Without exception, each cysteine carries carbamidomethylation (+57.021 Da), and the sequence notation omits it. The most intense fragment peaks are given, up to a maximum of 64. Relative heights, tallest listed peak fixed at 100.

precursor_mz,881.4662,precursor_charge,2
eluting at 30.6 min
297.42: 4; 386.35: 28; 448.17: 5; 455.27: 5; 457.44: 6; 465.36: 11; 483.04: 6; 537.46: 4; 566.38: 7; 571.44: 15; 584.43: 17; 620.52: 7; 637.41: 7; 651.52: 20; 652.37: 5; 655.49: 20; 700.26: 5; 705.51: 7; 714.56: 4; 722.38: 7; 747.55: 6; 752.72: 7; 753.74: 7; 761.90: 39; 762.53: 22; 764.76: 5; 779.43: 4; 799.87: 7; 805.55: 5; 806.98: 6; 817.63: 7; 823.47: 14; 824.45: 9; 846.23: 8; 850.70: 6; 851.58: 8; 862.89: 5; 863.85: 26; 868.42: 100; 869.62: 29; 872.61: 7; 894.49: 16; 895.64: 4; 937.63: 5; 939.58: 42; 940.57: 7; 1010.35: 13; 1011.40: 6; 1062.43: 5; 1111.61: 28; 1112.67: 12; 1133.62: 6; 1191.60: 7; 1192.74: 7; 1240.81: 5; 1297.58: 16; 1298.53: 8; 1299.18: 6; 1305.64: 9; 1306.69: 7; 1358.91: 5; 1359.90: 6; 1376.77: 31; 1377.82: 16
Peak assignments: y(4) at 386.35 | y(5) at 457.44 | b(4) at 465.36 | y(6) at 571.44 | b(6) at 651.52 | b(6) M+1 at 652.37 | y(7) at 700.26 | y(16)(2+) at 761.90 | b(8)-H2O at 805.55 | b(8) at 823.47 | b(8) M+1 at 824.45 | y(9)-NH3 at 851.58 | y(9) at 868.42 | y(9) M+1 at 869.62 | parent-H2O(2+) at 872.61 | b(9) at 894.49 | b(9) M+1 at 895.64 | y(10) at 939.58 | y(10) M+1 at 940.57 | y(11) at 1010.35 | y(11) M+1 at 1011.40 | b(11) at 1062.43 | y(12) at 1111.61 | y(12) M+1 at 1112.67 | b(12) at 1191.60 | b(12) M+1 at 1192.74 | y(13) at 1240.81 | y(14) at 1297.58 | y(14) M+1 at 1298.53 | b(13) at 1305.64 | b(13) M+1 at 1306.69 | b(14) at 1376.77 | b(14) M+1 at 1377.82
Peptide call: [Gln->pyro-Glu]-QKPKGETAAPAENAPAAK
Est. probability: 0.99
Other contenders: none
PTMs: cyclisation to pyroglutamate on the N-terminus
Mass error: +6.9 ppm
Backbone bonds with an ion: 11 of 17
Measured neutral mass: 1760.918 Da

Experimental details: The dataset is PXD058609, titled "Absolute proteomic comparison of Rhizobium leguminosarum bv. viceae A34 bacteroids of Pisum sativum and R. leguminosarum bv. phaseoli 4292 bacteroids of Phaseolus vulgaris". Bacteroids purified from nodules, proteins acetone-precipitated, reduced, alkylated, digested with trypsin/Lys-C, spiked with Hi3 Phos B standard; nanoACQUITY UPLC 100 min gradient, LTQ-Orbitrap. Conditions of this sample: material: root nodule bacteroids. Proteolysis: trypsin. Acquired on LTQ Orbitrap with CID. Low-resolution MS/MS; allow 0.5 m/z on fragment masses.